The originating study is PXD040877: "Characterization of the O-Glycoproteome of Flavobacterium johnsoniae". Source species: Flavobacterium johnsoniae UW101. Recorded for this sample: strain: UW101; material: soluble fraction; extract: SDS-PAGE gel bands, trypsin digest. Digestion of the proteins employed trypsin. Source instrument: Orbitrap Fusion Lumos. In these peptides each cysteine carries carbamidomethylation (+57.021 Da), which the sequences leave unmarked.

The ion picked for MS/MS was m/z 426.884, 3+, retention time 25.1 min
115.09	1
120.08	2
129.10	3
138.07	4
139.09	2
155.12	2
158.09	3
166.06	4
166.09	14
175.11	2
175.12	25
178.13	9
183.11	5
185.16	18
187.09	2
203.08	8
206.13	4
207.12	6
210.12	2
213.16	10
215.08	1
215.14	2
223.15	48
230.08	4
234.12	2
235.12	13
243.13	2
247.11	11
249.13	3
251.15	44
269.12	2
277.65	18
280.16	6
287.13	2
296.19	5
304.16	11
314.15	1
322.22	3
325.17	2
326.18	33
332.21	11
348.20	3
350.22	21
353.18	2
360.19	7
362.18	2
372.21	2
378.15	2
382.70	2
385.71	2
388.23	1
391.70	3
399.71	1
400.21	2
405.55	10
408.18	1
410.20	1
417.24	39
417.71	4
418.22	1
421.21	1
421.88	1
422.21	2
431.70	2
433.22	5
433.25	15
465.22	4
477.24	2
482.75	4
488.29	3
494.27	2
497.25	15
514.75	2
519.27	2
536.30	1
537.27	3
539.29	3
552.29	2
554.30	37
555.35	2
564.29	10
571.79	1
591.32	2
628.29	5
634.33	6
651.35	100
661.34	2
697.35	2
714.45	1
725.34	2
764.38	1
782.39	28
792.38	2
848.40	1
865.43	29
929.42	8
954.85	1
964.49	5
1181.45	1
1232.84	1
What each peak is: y1 +R (175.12), y2 +E (304.16), y3 +I (417.24), y4 +H (554.30), y4 2+ (277.65), y5 +P (651.35), y5 2+ (326.18), y6 +M (782.39), y6 2+ (391.70), y7 +M(ox) (929.42), y7 2+ (465.22), y8 2+ +V (514.75), b2 +HL (251.15), b3 +V (350.22), b4 +M(ox) (497.25), b4 2+ (249.13), b5 +M (628.29), b6 +P (725.34), b7 2+ +H (431.70), y1-NH3 (158.09), y2-NH3 (287.13), y4-NH3 (537.27), y5-NH3 (634.33), y6-H2O (764.38), y6-H2O 2+ (382.70), y7-CH4SO (865.43), y7-CH4SO 2+ (433.22), y8-CH4SO (964.49), y8-CH4SO 2+ (482.75), b3-H2O (332.21), b4-CH4SO (433.25), b5-CH4SO (564.29), b6-CH4SO (661.34), a2 (223.15), a3 (322.22), a6 (697.35), parent-CH4SO 3+ (405.55), parent-NH3 3+ (421.21), int LV-CO (185.16), int PH-CO (207.12), int LV (213.16), int IE-CO (215.14), int PH (235.12), int IE (243.13), int VM(ox) (247.11), int PHI (348.20), int LVM(ox) (360.19), int VM(ox)M (378.15), int PHIE (477.24)
Sequences that fit:
1. HLVM(ox)MPHIER, 0.99
Modifications: oxidation on M4
Molecular formula: C55H91N17O14S2
Explained intensity: 82%
Organism: Flavobacterium johnsoniae
Measured neutral mass: 1277.630 Da